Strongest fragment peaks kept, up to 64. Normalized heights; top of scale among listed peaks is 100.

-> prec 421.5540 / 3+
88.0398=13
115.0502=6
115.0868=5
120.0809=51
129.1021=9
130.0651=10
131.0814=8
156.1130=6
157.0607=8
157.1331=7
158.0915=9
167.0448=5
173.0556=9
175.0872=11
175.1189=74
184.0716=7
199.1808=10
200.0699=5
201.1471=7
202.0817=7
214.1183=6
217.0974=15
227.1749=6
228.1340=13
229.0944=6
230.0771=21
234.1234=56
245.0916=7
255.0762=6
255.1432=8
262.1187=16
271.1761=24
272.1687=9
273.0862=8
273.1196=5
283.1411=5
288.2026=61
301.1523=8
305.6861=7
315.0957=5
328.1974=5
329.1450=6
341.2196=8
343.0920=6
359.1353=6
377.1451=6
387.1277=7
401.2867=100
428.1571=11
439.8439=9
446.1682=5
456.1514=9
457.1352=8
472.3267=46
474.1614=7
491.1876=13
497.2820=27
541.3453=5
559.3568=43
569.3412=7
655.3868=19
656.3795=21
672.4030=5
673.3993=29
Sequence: NFDGGVNSAILR 99%
Mods: none | Molecular formula: C54H87N17O18 | Mass error: -1.1 ppm | Cleavages seen: 9 of 11 | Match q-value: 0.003 | Observed mass: 1261.640 Da | Cleavage: one end was not made by the enzyme | Order taken from the database: N1-F2
Identified fragments:
m/z 175.1189: y(1)
m/z 288.2026: y(2)
m/z 401.2867: y(3)
m/z 201.1471: y(3)++
m/z 472.3267: y(4)
m/z 559.3568: y(5)
m/z 673.3993: y(6)
m/z 262.1187: b(2)
m/z 377.1451: b(3)
m/z 491.1876: b(5)
m/z 158.0915: y(1)-NH3
m/z 271.1761: y(2)-NH3
m/z 541.3453: y(5)-H2O
m/z 655.3868: y(6)-H2O
m/z 328.1974: y(6)-H2O++
m/z 245.0916: b(2)-NH3
m/z 359.1353: b(3)-H2O
m/z 474.1614: b(5)-NH3
m/z 234.1234: a(2)
m/z 115.0502: GG internal
m/z 173.0556: DG internal
m/z 184.0716: NS-H2O internal
m/z 199.1808: IL-CO internal
m/z 202.0817: NS internal
m/z 214.1183: VN internal
m/z 227.1749: IL internal
m/z 230.0771: DGG internal
m/z 273.1196: NSA internal
m/z 283.1411: VNS-H2O internal
m/z 301.1523: VNS internal
m/z 329.1450: DGGV internal
m/z 88.0398: imm(D)
m/z 120.0809: imm(F)

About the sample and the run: organism=Coriolopsis gallica. Sample details: strain: CLBE55 (BRFM 3473); material: culture supernatant (secretome); medium: M7 medium with 300 µM CuSO4. Digestion: trypsin. The instrument in this experiment was Q Exactive HF.